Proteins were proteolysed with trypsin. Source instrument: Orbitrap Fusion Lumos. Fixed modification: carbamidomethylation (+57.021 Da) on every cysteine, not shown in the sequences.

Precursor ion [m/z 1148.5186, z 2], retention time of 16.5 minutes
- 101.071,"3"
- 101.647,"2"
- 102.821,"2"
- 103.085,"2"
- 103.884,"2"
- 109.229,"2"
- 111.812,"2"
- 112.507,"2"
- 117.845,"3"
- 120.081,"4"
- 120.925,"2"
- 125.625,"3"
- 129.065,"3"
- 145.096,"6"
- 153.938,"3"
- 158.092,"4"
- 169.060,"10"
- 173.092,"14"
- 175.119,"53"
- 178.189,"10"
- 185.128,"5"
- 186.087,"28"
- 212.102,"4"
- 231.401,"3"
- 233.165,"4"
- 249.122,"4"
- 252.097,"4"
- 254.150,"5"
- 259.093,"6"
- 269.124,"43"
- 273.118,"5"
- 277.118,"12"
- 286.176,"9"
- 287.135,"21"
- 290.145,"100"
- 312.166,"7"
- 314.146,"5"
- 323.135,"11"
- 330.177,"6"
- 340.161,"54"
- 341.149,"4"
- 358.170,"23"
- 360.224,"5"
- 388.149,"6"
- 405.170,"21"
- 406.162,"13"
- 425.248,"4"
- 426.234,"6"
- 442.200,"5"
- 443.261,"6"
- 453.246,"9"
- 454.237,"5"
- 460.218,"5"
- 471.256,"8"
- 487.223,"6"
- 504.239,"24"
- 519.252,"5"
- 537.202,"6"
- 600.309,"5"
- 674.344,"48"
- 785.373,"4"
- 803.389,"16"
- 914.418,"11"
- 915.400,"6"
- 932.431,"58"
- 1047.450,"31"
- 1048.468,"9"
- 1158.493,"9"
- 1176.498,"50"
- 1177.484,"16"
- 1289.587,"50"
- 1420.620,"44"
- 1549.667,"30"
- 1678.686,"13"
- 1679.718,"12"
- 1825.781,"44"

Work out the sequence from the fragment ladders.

Precursor at m/z 1148.5186 and 2+, hence neutral mass 2295.023 Da.

Start at 19.018 (water plus a proton) and follow the y series from the C-terminus:
y1 175.119: +156.101 = R
y2 290.145: +115.026 = D
y3 405.170: +115.025 = D
y4 504.239: +99.069 = V
y6 674.344: +170.105 = a gap that could be A + V, or G + L/I
y7 803.389: +129.045 = E
y8 932.431: +129.042 = E
y9 1047.450: +115.019 = D
y10 1176.498: +129.048 = E
y11 1289.587: +113.089 = L/I
y12 1420.620: +131.033 = M
y13 1549.667: +129.047 = E
y15 1825.781: +276.114 = a gap that could be E + F
Intact peptide (MH+) less the final y ion: 470.25 = a gap of unknown composition

From a start of one proton (1.007), the b ions read from the N-terminal end:
b2 186.087: +185.080 = a gap that could be A + N, or G + Q
b3 287.135: +101.048 = T
b4 358.170: +71.035 = A
b5 471.256: +113.086 = L/I
b? 1679.718: +1208.462 = a gap of unknown composition

Between the cleavages of b 1679.718 and y 674.344, by the precursor mass: 57.02 = G
Between the cleavages of b 1679.718 and y 504.239, by the precursor mass: 113.08 = L/I

From these steps alone: {185.080}TAL{276.114}EMLEDEEGLVDDR. Read L as L or I.

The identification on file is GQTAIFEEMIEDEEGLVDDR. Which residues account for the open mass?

185.080: GQ, 185.080 by calculation
276.114: FE, 276.111 by calculation
Its calculated mass is 2295.021 Da, and the precursor gives 2295.023.

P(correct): 0.99
Peaks accounted for: Imm-Q (101.071), Imm-F (120.081), TA-CO internal (145.096), a2 (158.092), b2-NH3 (169.060), TA internal (173.092), y1 (175.119), AI internal (185.128), b2 (186.087), FE-CO internal (249.122), EE internal (259.093), b3-H2O (269.124), y2-NH3 (273.118), FE internal (277.118), TAI internal (286.176), b3 (287.135), y2 (290.145), a4 (330.177), b4-H2O (340.161), b4-NH3 (341.149), b4 (358.170), y3-NH3 (388.149), y3 (405.170), FEE internal (406.162), a5 (443.261), b5-H2O (453.246), b5 (471.256), y4 (504.239), FEEM internal (537.202), b6-H2O (600.309), y6 (674.344), y7-H2O (785.373), y7 (803.389), y8-H2O (914.418), y8-NH3 (915.400), y8 (932.431), y9 (1047.450), y10-H2O (1158.493), y10 (1176.498), y11 (1289.587), y12 (1420.620), y13 (1549.667), b15 (1679.718), y15 (1825.781)